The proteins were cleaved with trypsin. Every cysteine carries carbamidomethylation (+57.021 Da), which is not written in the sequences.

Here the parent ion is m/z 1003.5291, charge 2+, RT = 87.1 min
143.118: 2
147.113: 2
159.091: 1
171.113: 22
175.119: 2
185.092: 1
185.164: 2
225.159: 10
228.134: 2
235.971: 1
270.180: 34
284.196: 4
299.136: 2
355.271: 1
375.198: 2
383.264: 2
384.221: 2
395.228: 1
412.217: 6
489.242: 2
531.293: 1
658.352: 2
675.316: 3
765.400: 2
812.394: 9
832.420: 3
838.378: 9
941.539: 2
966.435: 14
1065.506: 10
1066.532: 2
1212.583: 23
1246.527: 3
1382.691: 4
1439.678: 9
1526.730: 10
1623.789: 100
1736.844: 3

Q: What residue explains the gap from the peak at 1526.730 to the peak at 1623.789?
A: The spacing comes out at 97.059. That corresponds to proline (P), residue mass 97.053.

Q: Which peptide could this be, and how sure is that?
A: VAVLPSGGIFVQYWNEAR
Conf.: high
Other contenders: none close

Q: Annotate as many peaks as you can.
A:
143.118 a2
159.091 imm W
171.113 b2
175.119 y1
185.092 internal PS
228.134 internal VQ
270.180 b3
284.196 internal AVL
299.136 internal PSGG
355.271 a4
375.198 y3
383.264 b4
412.217 internal PSGGI
489.242 y4
675.316 y5
812.394 y14++
838.378 y6
941.539 b10
966.435 y7
1065.506 y8
1212.583 y9
1382.691 y11
1439.678 y12
1526.730 y13
1623.789 y14
1736.844 y15

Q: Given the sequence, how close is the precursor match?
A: Calc. m/z 1003.5283, error +0.7 ppm.

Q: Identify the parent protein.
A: WSC domain-containing protein (SMACR_04850, A0A8S8ZXU5), residues 568 to 585.